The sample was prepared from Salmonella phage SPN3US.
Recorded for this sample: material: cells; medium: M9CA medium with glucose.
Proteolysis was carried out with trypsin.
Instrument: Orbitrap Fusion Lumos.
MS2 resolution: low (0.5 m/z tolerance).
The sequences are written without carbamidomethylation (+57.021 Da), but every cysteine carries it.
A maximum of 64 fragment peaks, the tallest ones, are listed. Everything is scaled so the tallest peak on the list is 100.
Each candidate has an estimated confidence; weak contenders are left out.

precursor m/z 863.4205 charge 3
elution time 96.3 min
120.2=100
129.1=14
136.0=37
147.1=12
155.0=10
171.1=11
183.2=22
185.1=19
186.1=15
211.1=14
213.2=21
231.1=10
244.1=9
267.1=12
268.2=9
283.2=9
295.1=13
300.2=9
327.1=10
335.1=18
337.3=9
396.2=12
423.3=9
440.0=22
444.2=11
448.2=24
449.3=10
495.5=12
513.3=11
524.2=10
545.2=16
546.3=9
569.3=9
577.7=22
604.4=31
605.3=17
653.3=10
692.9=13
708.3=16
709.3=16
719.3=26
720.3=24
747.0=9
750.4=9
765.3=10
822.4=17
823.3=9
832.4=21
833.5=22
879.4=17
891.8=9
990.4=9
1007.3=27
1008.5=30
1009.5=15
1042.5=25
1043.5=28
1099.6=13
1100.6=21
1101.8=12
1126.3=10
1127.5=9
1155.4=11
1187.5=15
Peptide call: DRGDTYNGQFFTSGPLIDGVLGMK [high, 99%]
Chemical formula: C114H174N30O37S
Precursor error: +0.8 ppm
Annotation: 120.2 -> Imm-F, 136.0 -> Imm-Y, 147.1 -> y1, 244.1 -> a2, 335.1 -> y3, 444.2 -> b4, 448.2 -> y4, 545.2 -> b5, 577.7 -> b10++, 604.4 -> y6, 605.3 -> y6 isotope, 692.9 -> b12-H2O++, 708.3 -> b6, 719.3 -> y7, 822.4 -> b7 or b15++, 832.4 -> y8, 879.4 -> b8 or b16++, 1042.5 -> y10, 1099.6 -> y11